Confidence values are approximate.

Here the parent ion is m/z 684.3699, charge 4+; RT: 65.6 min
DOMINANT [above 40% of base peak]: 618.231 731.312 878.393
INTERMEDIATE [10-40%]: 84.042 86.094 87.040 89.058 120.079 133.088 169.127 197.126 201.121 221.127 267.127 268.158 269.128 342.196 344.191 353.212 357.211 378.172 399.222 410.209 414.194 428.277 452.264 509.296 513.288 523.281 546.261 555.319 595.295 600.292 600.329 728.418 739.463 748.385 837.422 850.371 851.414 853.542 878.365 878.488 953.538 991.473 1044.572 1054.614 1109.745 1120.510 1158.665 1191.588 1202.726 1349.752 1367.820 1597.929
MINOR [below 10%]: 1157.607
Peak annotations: 555.319 = y5, 1054.614 = y10, 618.231 = b5, 731.312 = b6 +L, 878.393 = b7 +F, 991.473 = b8 +I, 1597.929 = y15-H2O, 269.128 = b2-NH3, 86.094 = imm L/I, 120.079 = imm F
Match: REGC[Carbamidomethyl]DLFIKAPVFFTTIALGHTIK - 90%
PTMs: carbamidomethylation on C4; Intensity explained: 34%; Cleavages seen: 6 of 23; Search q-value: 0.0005; Protein's organism: Helicobacter pylori; Neutral mass: 2733.450 Da

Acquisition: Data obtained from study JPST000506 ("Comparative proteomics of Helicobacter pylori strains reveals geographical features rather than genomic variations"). Conditions of this sample: organism: Helicobacter pylori. Proteolytic enzyme: trypsin.